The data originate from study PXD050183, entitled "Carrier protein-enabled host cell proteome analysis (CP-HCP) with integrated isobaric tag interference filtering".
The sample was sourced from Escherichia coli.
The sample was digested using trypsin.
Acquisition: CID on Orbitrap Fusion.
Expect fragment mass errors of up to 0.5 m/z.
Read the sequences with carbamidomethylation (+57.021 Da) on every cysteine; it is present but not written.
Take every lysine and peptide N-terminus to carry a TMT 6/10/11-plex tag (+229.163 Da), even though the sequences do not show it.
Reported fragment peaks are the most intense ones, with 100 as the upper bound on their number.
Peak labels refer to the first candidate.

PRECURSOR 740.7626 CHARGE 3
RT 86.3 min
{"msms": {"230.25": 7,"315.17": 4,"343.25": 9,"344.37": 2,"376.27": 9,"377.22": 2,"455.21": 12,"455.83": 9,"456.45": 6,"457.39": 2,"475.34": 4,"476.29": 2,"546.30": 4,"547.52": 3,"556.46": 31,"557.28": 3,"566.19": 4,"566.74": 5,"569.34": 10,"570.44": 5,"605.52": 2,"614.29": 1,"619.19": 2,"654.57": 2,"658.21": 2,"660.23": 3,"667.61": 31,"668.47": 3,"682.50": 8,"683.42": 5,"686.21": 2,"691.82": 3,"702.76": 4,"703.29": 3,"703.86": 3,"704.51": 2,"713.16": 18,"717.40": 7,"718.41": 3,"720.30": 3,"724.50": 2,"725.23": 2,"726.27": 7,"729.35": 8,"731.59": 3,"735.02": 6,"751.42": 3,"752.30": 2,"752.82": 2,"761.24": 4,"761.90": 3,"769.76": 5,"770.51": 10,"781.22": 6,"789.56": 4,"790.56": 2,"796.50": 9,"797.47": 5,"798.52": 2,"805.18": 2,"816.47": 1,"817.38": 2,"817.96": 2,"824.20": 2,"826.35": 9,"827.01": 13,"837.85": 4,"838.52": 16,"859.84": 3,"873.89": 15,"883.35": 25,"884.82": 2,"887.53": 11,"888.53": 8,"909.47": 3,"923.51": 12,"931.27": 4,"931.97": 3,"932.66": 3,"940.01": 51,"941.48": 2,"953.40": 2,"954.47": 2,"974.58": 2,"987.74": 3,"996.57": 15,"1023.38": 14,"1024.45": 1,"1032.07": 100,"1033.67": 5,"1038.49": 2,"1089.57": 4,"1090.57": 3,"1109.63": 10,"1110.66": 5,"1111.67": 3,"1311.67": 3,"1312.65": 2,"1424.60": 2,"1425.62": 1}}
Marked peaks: none made
Assignment: no reliable match